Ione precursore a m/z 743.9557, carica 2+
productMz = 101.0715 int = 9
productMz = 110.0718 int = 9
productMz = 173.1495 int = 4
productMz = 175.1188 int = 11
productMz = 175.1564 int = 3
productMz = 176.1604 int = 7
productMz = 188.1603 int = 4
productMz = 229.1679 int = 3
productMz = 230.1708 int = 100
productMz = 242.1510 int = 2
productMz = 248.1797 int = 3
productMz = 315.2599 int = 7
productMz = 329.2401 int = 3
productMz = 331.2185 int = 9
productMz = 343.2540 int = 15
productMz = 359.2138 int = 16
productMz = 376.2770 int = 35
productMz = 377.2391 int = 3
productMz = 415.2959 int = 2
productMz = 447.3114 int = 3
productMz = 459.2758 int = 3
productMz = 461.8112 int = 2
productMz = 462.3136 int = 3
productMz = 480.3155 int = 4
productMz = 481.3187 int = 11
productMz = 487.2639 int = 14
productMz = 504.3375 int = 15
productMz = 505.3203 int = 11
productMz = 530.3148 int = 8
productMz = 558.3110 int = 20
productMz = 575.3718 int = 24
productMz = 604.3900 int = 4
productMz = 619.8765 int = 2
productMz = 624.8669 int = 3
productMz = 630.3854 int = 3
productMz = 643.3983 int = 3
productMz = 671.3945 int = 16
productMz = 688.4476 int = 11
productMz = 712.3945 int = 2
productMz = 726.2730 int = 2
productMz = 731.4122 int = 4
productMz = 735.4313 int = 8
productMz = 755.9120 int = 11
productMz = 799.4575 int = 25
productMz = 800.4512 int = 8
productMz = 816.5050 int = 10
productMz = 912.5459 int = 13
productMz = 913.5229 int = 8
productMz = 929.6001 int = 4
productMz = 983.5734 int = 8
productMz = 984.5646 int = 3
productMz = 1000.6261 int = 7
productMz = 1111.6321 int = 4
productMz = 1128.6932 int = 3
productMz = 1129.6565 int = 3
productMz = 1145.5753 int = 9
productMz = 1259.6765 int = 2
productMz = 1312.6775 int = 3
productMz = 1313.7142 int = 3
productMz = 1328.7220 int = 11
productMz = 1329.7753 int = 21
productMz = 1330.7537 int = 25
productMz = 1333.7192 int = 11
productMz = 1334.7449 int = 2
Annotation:
101.07 → Imm-Q
230.17 → tag ion
242.15 → LQ internal
331.22 → a1+
359.21 → b1+
376.28 → y1+
459.28 → a2+
487.26 → b2+
504.34 → y2+
530.31 → a3+
558.31 → b3+
575.37 → y3+
643.40 → a4+
671.39 → b4+
688.45 → y4+
735.43 → precursor-NH3++
799.46 → b5+
816.51 → y5+
912.55 → b6+
929.60 → y6+
983.57 → b7+
1000.63 → y7+
1111.63 → b8+
1128.69 → y8+
Assignment: [+229.1629]-EQALQLAQK[+229.1629]
How sure: firm, 99%
PTMs: a TMT 6/10/11-plex tag on the N-terminus and a TMT 6/10/11-plex tag on K9 | Molecular formula: C60[13C]8H117N15[15N]2O19 | Calculated mass: 1485.8921 Da | Mass error: +3.2 ppm | Matched intensity: 60% | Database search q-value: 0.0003 | Taxon: Homo sapiens | Precursor neutral mass: 1485.897 Da | Order taken from the database: none

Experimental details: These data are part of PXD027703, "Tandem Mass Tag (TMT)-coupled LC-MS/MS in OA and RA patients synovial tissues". Organism(s): Homo sapiens. Recorded for this sample: run type: fraction series; material: synovial tissue; mixed groups: rheumatoid arthritis pools and osteoarthritis pools; extract: high pH reversed-phase peptide fraction. Digestion: trypsin. Fragmentation was carried out by HCD, with Q Exactive as the instrument.